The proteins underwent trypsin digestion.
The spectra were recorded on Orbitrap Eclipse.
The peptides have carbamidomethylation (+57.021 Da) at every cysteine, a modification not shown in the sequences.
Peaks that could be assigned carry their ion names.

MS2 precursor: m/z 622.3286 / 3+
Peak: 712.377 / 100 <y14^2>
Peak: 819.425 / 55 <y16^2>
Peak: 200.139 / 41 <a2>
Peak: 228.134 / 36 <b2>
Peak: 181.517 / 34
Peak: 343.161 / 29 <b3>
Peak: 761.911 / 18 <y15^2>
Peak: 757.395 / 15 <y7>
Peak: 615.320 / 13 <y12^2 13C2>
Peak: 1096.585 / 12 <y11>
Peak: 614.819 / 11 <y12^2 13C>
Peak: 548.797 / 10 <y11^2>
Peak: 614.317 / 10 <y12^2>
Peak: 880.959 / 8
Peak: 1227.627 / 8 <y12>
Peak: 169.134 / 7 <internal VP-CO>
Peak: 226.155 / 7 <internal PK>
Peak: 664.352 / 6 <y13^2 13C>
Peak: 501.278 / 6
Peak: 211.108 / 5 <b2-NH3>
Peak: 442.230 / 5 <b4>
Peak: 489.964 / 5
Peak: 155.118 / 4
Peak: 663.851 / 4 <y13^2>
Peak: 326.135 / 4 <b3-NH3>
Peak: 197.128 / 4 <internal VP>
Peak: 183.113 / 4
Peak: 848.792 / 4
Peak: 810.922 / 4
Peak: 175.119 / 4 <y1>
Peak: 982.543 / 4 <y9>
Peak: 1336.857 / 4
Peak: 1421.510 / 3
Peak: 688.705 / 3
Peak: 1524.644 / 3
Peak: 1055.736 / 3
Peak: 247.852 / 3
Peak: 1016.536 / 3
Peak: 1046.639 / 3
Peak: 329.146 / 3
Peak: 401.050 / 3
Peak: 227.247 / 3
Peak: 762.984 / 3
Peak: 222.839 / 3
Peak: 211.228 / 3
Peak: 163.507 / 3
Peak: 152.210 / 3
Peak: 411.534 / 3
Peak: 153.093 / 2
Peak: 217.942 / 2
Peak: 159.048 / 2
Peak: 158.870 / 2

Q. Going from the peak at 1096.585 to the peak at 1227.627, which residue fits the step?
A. A difference of 131.042 is observed; it matches methionine (M), residue mass 131.040.

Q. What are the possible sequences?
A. NLDVPVMGGPKPQTGAQR
ID confidence: 99%
Alternatives: nothing close

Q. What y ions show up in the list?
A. y1, y7, y9, y11, y12, y13, y14, y15 and y16.

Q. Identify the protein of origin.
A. VIT domain-containing protein (CHLRE_06g297800v5, A0A2K3DQQ3), residues 2594 to 2611.